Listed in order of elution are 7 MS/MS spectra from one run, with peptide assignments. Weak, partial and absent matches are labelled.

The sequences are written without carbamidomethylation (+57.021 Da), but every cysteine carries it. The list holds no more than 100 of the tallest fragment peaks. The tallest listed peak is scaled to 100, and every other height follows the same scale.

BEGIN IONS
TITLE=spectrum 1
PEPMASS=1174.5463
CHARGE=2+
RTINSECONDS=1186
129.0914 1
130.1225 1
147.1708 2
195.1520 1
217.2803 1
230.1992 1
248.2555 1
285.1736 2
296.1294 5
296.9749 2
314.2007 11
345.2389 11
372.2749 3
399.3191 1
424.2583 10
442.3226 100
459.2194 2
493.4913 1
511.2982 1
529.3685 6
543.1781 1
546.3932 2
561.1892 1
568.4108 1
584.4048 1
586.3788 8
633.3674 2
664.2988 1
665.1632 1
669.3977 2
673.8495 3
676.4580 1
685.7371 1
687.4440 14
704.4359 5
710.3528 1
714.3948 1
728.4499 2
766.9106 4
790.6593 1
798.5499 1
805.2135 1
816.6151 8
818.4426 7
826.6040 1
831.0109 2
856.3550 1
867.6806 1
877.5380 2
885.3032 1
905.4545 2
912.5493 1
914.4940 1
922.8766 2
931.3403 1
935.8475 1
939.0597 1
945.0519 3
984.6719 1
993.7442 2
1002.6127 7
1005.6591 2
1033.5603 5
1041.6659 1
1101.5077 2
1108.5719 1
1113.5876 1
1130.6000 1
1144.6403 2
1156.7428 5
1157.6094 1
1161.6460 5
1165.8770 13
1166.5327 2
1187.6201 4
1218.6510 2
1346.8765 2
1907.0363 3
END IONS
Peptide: RQSSSSANSQQGQWETGSPPTK [toss-up]
Fragment annotation:
424.2583,y4-H2O
1101.5077,b21++

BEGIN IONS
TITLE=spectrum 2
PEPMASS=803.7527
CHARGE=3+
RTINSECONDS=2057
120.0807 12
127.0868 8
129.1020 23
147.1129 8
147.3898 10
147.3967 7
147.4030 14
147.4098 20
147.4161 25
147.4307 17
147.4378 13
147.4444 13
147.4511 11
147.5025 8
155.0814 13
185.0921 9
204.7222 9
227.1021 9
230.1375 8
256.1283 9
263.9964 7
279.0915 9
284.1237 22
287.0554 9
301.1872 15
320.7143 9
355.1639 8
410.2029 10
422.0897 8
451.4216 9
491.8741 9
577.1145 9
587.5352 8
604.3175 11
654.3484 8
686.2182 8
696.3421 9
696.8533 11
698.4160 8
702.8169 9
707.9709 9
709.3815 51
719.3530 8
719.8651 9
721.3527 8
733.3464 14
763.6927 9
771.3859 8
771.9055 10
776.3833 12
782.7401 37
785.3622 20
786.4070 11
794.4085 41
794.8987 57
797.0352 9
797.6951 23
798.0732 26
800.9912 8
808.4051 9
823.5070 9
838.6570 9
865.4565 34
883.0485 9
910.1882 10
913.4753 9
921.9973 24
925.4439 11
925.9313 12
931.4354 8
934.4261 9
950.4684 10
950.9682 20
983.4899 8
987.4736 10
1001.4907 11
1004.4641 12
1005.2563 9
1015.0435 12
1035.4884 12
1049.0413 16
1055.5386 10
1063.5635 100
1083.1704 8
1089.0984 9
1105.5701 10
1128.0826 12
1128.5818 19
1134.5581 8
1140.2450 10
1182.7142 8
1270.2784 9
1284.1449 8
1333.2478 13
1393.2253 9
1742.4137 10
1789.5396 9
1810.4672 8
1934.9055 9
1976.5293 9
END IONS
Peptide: GPEPWLGSVQGQRSLLEHHPGK [very likely]
Fragment annotation:
127.0868,a2
129.1020,y1-H2O
147.1129,y1
155.0814,b2
256.1283,a3
284.1237,b3
301.1872,y3
696.8533,b13++
709.3815,y19+++
719.3530,b7-H2O
798.0732,precursor-NH3+++
865.4565,y16++
921.9973,y17++
1015.0435,y18++
1063.5635,y19++
1128.0826,y20++
1128.5818,y20++ M+1

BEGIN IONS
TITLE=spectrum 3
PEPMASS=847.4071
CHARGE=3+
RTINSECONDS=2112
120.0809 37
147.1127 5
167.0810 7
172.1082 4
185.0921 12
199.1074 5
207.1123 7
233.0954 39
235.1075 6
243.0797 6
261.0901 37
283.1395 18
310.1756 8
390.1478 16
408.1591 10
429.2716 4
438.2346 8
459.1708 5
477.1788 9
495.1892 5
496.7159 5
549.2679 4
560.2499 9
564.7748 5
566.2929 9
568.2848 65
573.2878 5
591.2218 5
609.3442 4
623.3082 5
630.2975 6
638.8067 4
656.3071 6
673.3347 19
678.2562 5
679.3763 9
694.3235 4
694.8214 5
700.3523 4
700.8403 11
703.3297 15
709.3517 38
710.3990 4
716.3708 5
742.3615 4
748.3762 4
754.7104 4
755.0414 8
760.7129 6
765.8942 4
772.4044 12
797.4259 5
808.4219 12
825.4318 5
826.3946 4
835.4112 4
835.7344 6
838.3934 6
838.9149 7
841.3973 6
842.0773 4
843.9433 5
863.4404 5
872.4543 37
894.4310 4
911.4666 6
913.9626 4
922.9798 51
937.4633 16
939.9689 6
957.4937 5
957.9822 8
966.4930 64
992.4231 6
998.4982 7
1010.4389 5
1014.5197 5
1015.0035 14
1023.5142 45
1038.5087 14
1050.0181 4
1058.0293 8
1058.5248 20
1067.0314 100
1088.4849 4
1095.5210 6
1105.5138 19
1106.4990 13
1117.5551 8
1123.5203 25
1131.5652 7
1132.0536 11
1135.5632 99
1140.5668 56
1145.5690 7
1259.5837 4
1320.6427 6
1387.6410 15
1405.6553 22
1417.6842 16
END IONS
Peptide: EMFSNSTGRLPGQPTEEIQQYK [near certain]
Fragment annotation:
120.0809,imm(F)
147.1127,y1
199.1074,internal PT
207.1123,internal FS-CO
233.0954,a2
235.1075,internal FS
243.0797,b2-H2O
261.0901,b2
283.1395,internal PGQ
310.1756,y2
390.1478,b3-H2O
408.1591,b3
438.2346,y3
477.1788,b4-H2O
495.1892,b4
496.7159,b9-H2O++
549.2679,y4-NH3
566.2929,y4
568.2848,y9++
591.2218,b5-H2O
623.3082,y10-H2O++
630.2975,b12-H2O++
678.2562,b6-H2O
679.3763,y5
694.3235,b13-H2O++
694.8214,b13-NH3++
700.3523,y12-H2O++
700.8403,y12-NH3++
703.3297,b13++
709.3517,y12++
760.7129,y20+++
765.8942,y13++
808.4219,y6
841.3973,precursor-H2O+++
843.9433,y14++
872.4543,y15++
922.9798,y16++
937.4633,y7
957.4937,y17-H2O++
957.9822,y17-NH3++
966.4930,y17++
992.4231,b9-H2O
1010.4389,b9
1014.5197,y18-H2O++
1015.0035,y18-NH3++
1023.5142,y18++
1038.5087,y8
1058.0293,y19-H2O++
1058.5248,y19-NH3++
1067.0314,y19++
1095.5210,a10
1105.5138,b10-H2O
1106.4990,b10-NH3
1117.5551,y9-H2O
1123.5203,b10
1131.5652,y20-H2O++
1132.0536,y20-NH3++
1135.5632,y9
1140.5668,y20++
1259.5837,b12-H2O
1320.6427,y11
1387.6410,b13-H2O
1405.6553,b13
1417.6842,y12

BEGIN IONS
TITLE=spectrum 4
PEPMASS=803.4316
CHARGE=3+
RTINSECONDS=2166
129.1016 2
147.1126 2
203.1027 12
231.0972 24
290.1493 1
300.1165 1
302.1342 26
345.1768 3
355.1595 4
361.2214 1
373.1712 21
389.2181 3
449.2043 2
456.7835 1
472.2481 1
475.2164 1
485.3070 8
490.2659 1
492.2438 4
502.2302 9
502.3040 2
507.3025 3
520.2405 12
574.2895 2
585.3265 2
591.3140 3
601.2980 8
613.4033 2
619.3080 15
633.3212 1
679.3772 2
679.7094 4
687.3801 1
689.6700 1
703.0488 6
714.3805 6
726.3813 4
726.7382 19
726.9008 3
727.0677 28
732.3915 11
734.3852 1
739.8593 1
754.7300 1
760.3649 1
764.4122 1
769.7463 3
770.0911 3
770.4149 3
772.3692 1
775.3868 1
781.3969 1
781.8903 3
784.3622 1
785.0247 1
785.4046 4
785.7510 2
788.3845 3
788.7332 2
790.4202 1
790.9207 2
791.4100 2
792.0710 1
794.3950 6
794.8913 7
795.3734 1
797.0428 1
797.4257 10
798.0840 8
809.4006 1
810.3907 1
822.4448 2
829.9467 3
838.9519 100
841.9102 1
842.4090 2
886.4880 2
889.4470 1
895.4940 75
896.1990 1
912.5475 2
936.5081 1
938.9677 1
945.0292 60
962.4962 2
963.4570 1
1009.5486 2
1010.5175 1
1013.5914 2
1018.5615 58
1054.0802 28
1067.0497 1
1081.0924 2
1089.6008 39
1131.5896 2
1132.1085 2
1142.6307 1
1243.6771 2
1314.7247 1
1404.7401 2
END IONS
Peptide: TEAAFVLPQHATETGELKPQLK [near certain]
Fragment annotation:
129.1016,y1-H2O
147.1126,y1
203.1027,a2
231.0972,b2
290.1493,internal AAF
302.1342,b3
345.1768,a4
355.1595,b4-H2O
373.1712,b4
389.2181,internal AAFV
456.7835,y8++
485.3070,y4
492.2438,a5
502.2302,b5-H2O
507.3025,y9++
520.2405,b5
591.3140,a6
601.2980,b6-H2O
613.4033,y5
619.3080,b6
714.3805,b7-H2O
726.7382,y20+++
727.0677,y20+++ M+1
732.3915,b7
739.8593,b14-H2O++
769.7463,y21+++
790.4202,y14++
790.9207,y14++ M+1
797.4257,precursor-H2O+++
829.9467,y15-H2O++
838.9519,y15++
841.9102,b16++
842.4090,b16++ M+1
886.4880,y16-H2O++
889.4470,b17-H2O++
895.4940,y16++
912.5475,y8
936.5081,y17-NH3++
945.0292,y17++
962.4962,b18++
1009.5486,y18-H2O++
1013.5914,y9
1018.5615,y18++
1054.0802,y19++
1081.0924,y20-NH3++
1089.6008,y20++
1131.5896,b21++
1142.6307,y10
1243.6771,y11
1314.7247,y12

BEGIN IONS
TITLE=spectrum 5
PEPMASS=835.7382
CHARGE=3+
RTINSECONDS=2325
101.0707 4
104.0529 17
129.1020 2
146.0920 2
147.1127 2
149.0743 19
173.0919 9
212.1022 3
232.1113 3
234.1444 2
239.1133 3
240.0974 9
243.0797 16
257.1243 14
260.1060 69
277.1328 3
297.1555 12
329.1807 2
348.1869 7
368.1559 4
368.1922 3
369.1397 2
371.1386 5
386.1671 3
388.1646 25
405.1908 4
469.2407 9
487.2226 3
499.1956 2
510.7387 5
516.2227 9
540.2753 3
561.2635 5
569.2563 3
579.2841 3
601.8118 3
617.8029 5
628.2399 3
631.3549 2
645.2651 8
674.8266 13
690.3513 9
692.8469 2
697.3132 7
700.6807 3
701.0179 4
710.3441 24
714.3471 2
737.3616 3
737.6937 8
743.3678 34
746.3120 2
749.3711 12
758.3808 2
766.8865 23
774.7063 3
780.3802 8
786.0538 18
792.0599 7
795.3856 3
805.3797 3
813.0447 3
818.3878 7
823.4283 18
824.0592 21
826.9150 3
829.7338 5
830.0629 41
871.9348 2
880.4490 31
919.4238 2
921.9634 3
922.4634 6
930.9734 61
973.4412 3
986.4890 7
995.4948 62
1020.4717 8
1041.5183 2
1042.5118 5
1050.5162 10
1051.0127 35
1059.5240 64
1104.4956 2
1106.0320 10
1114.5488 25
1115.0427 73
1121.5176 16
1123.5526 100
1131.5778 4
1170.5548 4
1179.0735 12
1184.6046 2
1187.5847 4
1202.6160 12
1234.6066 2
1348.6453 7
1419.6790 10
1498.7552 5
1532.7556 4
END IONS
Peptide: MQQQETNLLANLTTNDARDNSK [near certain]
Fragment annotation:
101.0707,imm(Q)
104.0529,imm(M)
129.1020,y1-H2O
147.1127,y1
232.1113,y4++
234.1444,y2
243.0797,b2-NH3
257.1243,internal QQ
260.1060,b2
329.1807,internal TNL
348.1869,y3
368.1559,internal QQE-H2O
371.1386,b3-NH3
386.1671,internal QQE
388.1646,b3
499.1956,b4-NH3
510.7387,y9++
516.2227,b4
561.2635,y10++
617.8029,y11++
628.2399,b5-NH3
645.2651,b5
674.8266,y12++
690.3513,y6
710.3441,y13++
746.3120,b6
749.3711,y20+++
766.8865,y14++
792.0599,y21+++
805.3797,y7
823.4283,y15++
829.7338,precursor-H2O+++
830.0629,precursor-NH3+++
871.9348,y16-NH3++
880.4490,y16++
919.4238,y8
921.9634,y17-H2O++
922.4634,y17-NH3++
930.9734,y17++
973.4412,b8
986.4890,y18-H2O++
995.4948,y18++
1020.4717,y9
1050.5162,y19-H2O++
1051.0127,y19-NH3++
1059.5240,y19++
1104.4956,y10-NH3
1114.5488,y20-H2O++
1115.0427,y20-NH3++
1121.5176,y10
1123.5526,y20++
1179.0735,y21-NH3++
1187.5847,y21++
1234.6066,y11
1348.6453,y12
1419.6790,y13
1532.7556,y14

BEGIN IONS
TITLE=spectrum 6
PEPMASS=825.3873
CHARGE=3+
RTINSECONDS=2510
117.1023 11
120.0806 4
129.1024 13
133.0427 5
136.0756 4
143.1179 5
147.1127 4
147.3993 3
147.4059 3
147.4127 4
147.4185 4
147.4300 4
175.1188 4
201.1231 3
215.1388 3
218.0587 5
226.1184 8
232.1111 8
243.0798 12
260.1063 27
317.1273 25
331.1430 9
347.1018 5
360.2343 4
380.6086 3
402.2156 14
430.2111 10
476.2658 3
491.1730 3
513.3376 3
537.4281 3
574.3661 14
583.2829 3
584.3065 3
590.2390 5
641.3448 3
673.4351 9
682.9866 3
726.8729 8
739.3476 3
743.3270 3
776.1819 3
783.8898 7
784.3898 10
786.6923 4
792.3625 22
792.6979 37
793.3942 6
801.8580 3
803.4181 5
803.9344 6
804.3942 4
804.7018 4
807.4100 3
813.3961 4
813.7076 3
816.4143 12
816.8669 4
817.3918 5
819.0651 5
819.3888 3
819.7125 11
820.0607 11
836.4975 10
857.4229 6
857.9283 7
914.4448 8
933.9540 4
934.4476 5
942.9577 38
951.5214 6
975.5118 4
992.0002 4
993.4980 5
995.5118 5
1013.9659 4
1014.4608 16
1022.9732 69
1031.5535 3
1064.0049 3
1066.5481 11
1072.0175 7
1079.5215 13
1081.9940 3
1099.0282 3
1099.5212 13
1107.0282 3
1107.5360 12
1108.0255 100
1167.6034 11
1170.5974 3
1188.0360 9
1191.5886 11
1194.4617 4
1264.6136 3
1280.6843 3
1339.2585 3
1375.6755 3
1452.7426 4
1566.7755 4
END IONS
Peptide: VCGLCGNFNGDLTDDYVTLRGK [near certain]
Fragment annotation:
120.0806,imm(F)
129.1024,y1-H2O
133.0427,imm(C(cam))
136.0756,imm(Y)
147.1127,y1
201.1231,internal VT
215.1388,internal LT
218.0587,internal CG
232.1111,a2
260.1063,b2
317.1273,b3
331.1430,internal CGL
360.2343,y3
402.2156,a4
430.2111,b4
476.2658,y8++
491.1730,internal CGLC
574.3661,y5
584.3065,y10++
590.2390,b5
673.4351,y6
726.8729,y13++
783.8898,y14++
784.3898,y14++ M+1
792.3625,y21+++
792.6979,y21+++ M+1
819.3888,precursor-H2O+++
819.7125,precursor-NH3+++
836.4975,y7
857.4229,y15++
857.9283,y15++ M+1
914.4448,y16++
933.9540,y17-H2O++
934.4476,y17-NH3++
942.9577,y17++
951.5214,y8
1013.9659,y18-H2O++
1014.4608,y18-NH3++
1022.9732,y18++
1066.5481,y9
1079.5215,y19++
1099.0282,y20-H2O++
1099.5212,y20-NH3++
1108.0255,y20++
1167.6034,y10
1188.0360,y21++
1194.4617,b11
1280.6843,y11
1452.7426,y13
1566.7755,y14

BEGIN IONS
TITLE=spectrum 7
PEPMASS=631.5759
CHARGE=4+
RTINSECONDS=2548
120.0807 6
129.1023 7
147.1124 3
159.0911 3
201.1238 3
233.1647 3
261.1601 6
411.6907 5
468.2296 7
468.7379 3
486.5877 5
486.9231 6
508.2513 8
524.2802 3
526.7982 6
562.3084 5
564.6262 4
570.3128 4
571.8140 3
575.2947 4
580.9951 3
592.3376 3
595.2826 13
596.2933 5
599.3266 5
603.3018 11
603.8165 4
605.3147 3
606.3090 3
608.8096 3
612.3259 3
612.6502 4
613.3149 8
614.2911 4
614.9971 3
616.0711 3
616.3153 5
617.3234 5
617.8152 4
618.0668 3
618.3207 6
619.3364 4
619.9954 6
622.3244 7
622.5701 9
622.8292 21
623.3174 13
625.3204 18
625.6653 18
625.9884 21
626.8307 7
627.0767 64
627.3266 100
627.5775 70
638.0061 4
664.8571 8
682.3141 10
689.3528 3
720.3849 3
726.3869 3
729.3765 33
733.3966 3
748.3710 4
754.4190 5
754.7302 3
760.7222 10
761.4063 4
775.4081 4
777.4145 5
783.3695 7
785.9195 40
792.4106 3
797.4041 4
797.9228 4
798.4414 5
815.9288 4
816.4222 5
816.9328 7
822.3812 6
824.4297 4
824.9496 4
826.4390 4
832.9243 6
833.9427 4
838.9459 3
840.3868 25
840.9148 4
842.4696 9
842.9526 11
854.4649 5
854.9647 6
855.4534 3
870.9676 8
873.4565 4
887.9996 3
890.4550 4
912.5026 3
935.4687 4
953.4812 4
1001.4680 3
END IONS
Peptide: MLKKPSSLEQWEILGTSSGEFR [very likely]
Fragment annotation:
120.0807,imm(F)
159.0911,imm(W)
201.1238,internal SL
411.6907,y8-H2O++
468.2296,y9-H2O++
486.5877,b12+++
486.9231,b12+++ M+1
508.2513,y4
524.2802,b13+++
571.8140,b10++
595.2826,y5
627.0767,precursor-H2O++++
627.3266,precursor-NH3++++
627.5775,precursor-NH3++++ M+1
664.8571,b11++
682.3141,y6
729.3765,b12++
754.4190,b7-H2O
777.4145,b13-NH3++
783.3695,y7
785.9195,b13++
822.3812,y8-H2O
833.9427,b14-NH3++
840.3868,y8
842.4696,b14++
870.9676,b15++
912.5026,b16-H2O++
935.4687,y9-H2O
953.4812,y9

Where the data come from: Recorded for this sample: run type: standard. Fragmentation mode: HCD. Source: synthetic peptides.